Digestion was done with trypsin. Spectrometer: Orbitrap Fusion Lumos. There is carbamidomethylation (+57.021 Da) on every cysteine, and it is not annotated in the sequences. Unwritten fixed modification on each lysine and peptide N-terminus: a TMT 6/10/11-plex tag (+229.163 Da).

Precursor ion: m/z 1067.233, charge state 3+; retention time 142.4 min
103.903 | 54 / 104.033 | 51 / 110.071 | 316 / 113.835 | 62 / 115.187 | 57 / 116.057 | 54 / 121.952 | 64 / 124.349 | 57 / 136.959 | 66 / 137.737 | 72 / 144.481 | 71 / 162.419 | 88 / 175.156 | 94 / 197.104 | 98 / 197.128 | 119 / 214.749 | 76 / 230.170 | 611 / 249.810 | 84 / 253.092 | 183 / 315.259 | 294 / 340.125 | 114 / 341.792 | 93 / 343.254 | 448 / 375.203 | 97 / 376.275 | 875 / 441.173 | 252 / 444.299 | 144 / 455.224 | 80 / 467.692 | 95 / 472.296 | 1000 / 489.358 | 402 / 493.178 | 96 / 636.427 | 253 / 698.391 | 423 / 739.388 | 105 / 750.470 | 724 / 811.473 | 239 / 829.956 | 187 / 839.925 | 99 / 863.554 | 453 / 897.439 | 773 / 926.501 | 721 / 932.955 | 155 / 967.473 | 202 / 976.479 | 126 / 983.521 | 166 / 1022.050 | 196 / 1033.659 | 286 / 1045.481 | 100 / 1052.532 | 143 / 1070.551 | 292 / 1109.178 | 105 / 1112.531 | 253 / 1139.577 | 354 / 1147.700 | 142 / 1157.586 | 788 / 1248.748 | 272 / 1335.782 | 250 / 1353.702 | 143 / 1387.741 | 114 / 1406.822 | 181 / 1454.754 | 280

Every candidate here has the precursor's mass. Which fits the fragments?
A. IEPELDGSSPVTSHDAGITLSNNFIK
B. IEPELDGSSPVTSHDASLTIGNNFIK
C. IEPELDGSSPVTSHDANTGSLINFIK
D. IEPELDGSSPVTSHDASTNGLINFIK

D, i.e. IEPELDGSSPVTSHDASTNGLINFIK.

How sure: secure, 99%
Labelled peaks:
| m/z | ion |
|---|---|
| 110.071 | H immonium |
| 197.128 | PV internal |
| 230.170 | intact tag |
| 253.092 | HD internal |
| 315.259 | a1 |
| 340.125 | SHD internal |
| 343.254 | b1 |
| 375.203 | INF internal |
| 376.275 | y1 |
| 441.173 | TSHD internal |
| 444.299 | a2 |
| 472.296 | b2 |
| 489.358 | y2 |
| 636.427 | y3 |
| 698.391 | b4 |
| 750.470 | y4 |
| 811.473 | b5 |
| 829.956 | y13 2+ |
| 839.925 | b14 2+ |
| 863.554 | y5 |
| 897.439 | b15 2+ |
| 926.501 | b6 |
| 932.955 | b16 2+ |
| 967.473 | b17-H2O 2+ |
| 976.479 | b17 2+ |
| 983.521 | b7 |
| 1022.050 | y17 2+ |
| 1033.659 | y7 |
| 1070.551 | b8 |
| 1112.531 | b20 2+ |
| 1139.577 | b9-H2O |
| 1147.700 | y8 |
| 1157.586 | b9 |
| 1248.748 | y9 |
| 1335.782 | y10 |
| 1353.702 | b11 |
| 1406.822 | y11 |
| 1454.754 | b12 |